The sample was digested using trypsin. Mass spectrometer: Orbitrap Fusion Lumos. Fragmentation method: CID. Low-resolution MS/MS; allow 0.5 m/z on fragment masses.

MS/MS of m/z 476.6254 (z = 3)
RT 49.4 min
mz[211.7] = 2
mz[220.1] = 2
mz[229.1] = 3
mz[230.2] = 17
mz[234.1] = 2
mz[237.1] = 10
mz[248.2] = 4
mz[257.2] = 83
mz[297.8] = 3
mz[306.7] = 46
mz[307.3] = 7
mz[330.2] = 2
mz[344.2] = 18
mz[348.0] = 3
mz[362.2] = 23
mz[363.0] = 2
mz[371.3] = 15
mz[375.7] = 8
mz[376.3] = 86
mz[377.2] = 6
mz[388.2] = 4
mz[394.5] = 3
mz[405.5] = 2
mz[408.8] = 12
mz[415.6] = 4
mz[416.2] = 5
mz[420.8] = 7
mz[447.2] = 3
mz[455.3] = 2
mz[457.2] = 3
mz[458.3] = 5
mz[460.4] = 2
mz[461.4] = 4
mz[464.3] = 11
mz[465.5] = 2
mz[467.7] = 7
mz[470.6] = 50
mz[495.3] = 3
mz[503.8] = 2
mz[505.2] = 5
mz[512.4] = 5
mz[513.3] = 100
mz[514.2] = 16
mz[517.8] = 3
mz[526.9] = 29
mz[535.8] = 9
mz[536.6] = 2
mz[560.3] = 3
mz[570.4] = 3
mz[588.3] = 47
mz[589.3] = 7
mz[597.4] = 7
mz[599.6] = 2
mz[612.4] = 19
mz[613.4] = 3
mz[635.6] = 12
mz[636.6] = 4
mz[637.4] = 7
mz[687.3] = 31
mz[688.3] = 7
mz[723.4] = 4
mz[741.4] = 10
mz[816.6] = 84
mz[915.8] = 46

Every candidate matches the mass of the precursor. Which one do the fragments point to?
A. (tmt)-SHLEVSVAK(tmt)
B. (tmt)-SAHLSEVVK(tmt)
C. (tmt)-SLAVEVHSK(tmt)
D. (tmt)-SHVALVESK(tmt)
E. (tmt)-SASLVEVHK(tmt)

It's E: (tmt)-SASLVEVHK(tmt). Matched b and y ions stand at 3 for A, 4 for B, 3 for C, 2 for D and 14 for E.

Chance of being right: 0.99
Annotation:
  257.2 y_2²⁺
  306.7 y_3²⁺
  344.2 b_5²⁺
  362.2 y_4-H2O²⁺
  371.3 y_4²⁺ or y_8³⁺
  376.3 y_1
  377.2 y_1 13C
  388.2 b_2
  408.8 b_6²⁺
  420.8 y_5²⁺
  447.2 a_3
  470.6 precursor-H2O³⁺
  495.3 y_2-H2O
  513.3 y_2
  514.2 y_2 13C
  526.9 b_8²⁺
  588.3 b_4
  589.3 b_4 13C
  612.4 y_3
  613.4 y_3 13C
  687.3 b_5
  688.3 b_5 13C
  741.4 y_4
  816.6 b_6
  915.8 b_7